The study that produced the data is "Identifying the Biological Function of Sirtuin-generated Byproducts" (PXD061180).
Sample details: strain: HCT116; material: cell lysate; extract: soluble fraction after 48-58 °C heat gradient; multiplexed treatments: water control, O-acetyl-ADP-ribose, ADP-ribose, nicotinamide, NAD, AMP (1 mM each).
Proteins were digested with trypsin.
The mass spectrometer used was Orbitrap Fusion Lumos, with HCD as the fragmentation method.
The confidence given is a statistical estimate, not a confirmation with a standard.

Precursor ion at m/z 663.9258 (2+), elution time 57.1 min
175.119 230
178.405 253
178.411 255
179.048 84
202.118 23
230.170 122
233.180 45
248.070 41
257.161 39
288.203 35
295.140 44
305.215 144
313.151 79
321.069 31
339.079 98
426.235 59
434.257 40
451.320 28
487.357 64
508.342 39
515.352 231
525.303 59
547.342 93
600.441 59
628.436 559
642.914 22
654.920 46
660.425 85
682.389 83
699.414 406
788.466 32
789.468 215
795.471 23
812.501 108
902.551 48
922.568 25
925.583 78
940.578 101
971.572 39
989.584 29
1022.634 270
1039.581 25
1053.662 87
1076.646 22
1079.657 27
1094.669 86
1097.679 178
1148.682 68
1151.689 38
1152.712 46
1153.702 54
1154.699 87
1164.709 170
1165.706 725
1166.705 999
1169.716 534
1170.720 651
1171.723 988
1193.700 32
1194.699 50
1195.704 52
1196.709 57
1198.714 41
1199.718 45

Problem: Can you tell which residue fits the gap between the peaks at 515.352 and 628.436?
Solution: Peak-to-peak difference 113.084; matches leucine or isoleucine (L/I), residue mass 113.084.

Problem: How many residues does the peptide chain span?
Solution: A total of 9 residues.

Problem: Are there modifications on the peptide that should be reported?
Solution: The answer is yes: a TMTpro tag on the N-terminus.

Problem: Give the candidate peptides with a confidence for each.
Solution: [TMTpro]-PLLPSQLVR
Assignment confidence: 0.99
Close rivals: none found

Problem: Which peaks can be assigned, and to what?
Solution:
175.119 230 y1
178.405 253 none
178.411 255 none
179.048 84 none
202.118 23 none
230.170 122 none
233.180 45 none
248.070 41 none
257.161 39 y2-NH3
288.203 35 none
295.140 44 internal PSQ-H2O
305.215 144 tag ion
313.151 79 internal PSQ
321.069 31 none
339.079 98 none
426.235 59 internal LPSQ
434.257 40 none
451.320 28 none
487.357 64 a2
508.342 39 none
515.352 231 b2
525.303 59 internal PSQLV
547.342 93 none
600.441 59 a3
628.436 559 b3
642.914 22 none
654.920 46 p-H2O 2+
660.425 85 none
682.389 83 y6-NH3
699.414 406 y6
788.466 32 none
789.468 215 none
795.471 23 y7-NH3
812.501 108 y7
902.551 48 none
922.568 25 b6-H2O
925.583 78 y8
940.578 101 b6
971.572 39 none
989.584 29 none
1022.634 270 none
1039.581 25 none
1053.662 87 b7
1076.646 22 none
1079.657 27 none
1094.669 86 none
1097.679 178 none
1148.682 68 none
1151.689 38 none
1152.712 46 none
1153.702 54 none
1154.699 87 none
1164.709 170 none
1165.706 725 none
1166.705 999 none
1169.716 534 none
1170.720 651 none
1171.723 988 none
1193.700 32 none
1194.699 50 none
1195.704 52 none
1196.709 57 none
1198.714 41 none
1199.718 45 none